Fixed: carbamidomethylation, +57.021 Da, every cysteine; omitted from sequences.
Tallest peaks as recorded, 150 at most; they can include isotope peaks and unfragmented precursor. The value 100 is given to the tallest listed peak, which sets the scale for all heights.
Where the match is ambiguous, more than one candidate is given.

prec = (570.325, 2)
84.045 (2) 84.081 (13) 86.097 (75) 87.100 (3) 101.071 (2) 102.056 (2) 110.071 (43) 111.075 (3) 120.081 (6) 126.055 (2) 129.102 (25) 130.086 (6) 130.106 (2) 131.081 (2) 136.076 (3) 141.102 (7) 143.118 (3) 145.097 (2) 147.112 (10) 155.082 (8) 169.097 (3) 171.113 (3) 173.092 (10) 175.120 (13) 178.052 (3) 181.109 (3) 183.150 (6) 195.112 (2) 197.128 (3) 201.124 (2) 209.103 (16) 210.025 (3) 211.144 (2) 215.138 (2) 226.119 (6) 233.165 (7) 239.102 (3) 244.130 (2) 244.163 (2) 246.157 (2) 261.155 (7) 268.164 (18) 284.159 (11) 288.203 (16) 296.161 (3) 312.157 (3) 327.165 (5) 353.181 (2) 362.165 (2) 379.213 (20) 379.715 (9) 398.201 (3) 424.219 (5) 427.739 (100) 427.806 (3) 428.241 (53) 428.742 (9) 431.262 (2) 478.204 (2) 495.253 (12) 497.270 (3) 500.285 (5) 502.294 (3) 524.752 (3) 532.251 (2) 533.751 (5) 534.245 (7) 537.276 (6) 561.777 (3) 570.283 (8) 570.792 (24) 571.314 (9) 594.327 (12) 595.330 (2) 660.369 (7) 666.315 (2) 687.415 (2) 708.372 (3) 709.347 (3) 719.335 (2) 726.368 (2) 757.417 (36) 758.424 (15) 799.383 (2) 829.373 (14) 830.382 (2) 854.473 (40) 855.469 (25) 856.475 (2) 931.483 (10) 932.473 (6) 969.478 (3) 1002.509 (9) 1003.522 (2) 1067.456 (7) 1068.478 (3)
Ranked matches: {"ATLPPSAAAVNK": 0.99}
Modifications: none | Monoisotopic mass: 1138.6346 Da | Explained intensity: 63% | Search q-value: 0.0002 | Protein: Threonine synthase (RAM_34305, A0A9R0P324) | Species: Amycolatopsis mediterranei
Peaks accounted for: y1 at 147.112 | y2 at 261.155 | y4 at 431.262 | y5 at 502.294 | y7 at 660.369 | y8 at 757.417 | y8^2 at 379.213 | y9 at 854.473 | y9^2 at 427.739 | b2 at 173.092 | y1-H2O at 129.102 | y1-NH3 at 130.086 | y2-NH3 at 244.130 | b2-H2O at 155.082 | b3-H2O at 268.164 | a2 at 145.097 | internal AV-CO at 143.118 | internal AV at 171.113 | internal LP-CO at 183.150 | internal PP at 195.112 | internal TL-H2O at 197.128 | internal LP at 211.144 | internal TL at 215.138 | internal PSAA at 327.165 | internal PPSA at 353.181 | internal PSAAA at 398.201 | internal PPSAA at 424.219 | internal PPSAAA at 495.253 | internal PSAAAV at 497.270 | imm K-NH3 at 84.081 | imm L/I at 86.097 | imm L/I isotope at 87.100 | y1-H2O isotope at 130.106 | y8^2 isotope at 379.715 | y9^2 isotope at 428.241 | y9^2 2nd isotope at 428.742 | y8 isotope at 758.424 | y9 isotope at 855.469 | y9 2nd isotope at 856.475

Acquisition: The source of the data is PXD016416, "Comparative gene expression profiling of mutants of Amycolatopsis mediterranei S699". Sample species: Amycolatopsis mediterranei S699. Sample details: material: cells. The enzyme used for digestion was trypsin. The spectra were recorded on Q Exactive.